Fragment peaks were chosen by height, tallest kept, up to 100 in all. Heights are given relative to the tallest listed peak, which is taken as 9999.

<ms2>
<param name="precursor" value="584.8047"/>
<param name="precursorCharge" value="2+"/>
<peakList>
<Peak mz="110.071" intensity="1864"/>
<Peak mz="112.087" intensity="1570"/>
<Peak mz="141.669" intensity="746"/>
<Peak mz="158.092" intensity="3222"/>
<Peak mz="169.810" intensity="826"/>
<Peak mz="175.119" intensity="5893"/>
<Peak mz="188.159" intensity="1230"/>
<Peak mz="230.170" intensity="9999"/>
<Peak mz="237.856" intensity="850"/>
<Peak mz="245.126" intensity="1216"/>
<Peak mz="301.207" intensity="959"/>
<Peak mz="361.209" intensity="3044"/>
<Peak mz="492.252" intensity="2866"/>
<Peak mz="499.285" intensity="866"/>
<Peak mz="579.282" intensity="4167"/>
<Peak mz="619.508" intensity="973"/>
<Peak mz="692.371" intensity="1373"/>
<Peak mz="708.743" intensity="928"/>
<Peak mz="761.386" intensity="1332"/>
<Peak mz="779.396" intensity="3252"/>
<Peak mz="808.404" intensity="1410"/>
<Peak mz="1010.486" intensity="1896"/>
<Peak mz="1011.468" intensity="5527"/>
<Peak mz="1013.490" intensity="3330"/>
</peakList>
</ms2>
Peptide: (tmt)-MMSLSQSR
Confidence: confident
Molecular formula: C44[13C]4H86N13[15N]O15S2; Mass error: +0.5 ppm; Share of listed intensity explained: 66%; Bonds covered: 6 of 7; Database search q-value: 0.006; Species: Homo sapiens
Peak annotations:
- 112.087: R-NH3 immonium
- 158.092: y1-NH3+
- 175.119: y1+
- 230.170: intact tag
- 245.126: y2-NH3+
- 361.209: b1+
- 492.252: b2+
- 579.282: b3+
- 692.371: b4+
- 761.386: b5-H2O+
- 779.396: b5+
- 808.404: y7+

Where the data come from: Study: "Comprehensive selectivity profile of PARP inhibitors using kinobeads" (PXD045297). Source organism: Homo sapiens. Protease used: trypsin.